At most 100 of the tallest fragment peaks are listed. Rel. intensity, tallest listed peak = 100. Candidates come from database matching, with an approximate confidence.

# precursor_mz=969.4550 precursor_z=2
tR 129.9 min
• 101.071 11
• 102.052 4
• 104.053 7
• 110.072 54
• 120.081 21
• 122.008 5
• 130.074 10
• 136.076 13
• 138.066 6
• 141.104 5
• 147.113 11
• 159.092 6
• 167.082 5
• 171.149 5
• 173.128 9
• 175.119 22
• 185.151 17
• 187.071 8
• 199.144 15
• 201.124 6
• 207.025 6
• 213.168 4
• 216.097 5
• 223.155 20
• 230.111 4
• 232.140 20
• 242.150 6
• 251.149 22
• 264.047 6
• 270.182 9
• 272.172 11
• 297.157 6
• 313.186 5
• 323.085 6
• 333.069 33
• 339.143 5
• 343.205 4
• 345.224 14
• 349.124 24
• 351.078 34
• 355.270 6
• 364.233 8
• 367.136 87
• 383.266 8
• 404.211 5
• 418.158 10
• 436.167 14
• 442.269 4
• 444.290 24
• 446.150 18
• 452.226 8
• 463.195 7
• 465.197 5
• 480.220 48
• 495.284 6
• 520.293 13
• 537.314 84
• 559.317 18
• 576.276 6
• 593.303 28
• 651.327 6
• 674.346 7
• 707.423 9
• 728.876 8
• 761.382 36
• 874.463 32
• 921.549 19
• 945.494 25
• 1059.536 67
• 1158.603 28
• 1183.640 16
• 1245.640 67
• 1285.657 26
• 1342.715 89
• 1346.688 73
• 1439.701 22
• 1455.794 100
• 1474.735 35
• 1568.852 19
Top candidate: C[+45.9877]GGSIQTSVNALSDDVLGR
ID confidence: very strong, 99%
Mass error: -1.5 ppm
Backbone bonds with an ion: 17 of 18
From protein: T-complex protein 1 subunit eta (CCT7, Q5ZJK8)
Organism: Gallus gallus
Order not fixed by the main ion series: C1-G2
Fragment matches:
1346.688 → y13
1059.536 → y10
1245.640 → y12
761.382 → y7
1474.735 → y14
351.078 → b4
333.069 → b4-18
874.463 → y8
1158.603 → y11
945.494 → y9
444.290 → y4
175.119 → y1
232.140 → y2
559.317 → y5
446.150 → b5-18
345.224 → y3
101.071 → immonium Q
270.182 → int(VLG)
728.876 → y14-18(2+)
674.346 → y6
207.025 → b2
323.085 → a4
264.047 → b3
122.008 → a1

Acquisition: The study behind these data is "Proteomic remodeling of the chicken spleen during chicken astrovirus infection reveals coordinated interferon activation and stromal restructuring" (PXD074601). The sample under study is from Gallus gallus. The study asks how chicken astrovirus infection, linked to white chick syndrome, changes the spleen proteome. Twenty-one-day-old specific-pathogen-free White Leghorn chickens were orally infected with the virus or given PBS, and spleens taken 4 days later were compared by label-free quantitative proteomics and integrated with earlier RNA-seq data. Recorded for this sample: strain: specific-pathogen-free White Leghorn; material: spleen; time: 4 days post-infection. Proteins were subjected to digestion with trypsin. Mass spectrometer: Q Exactive.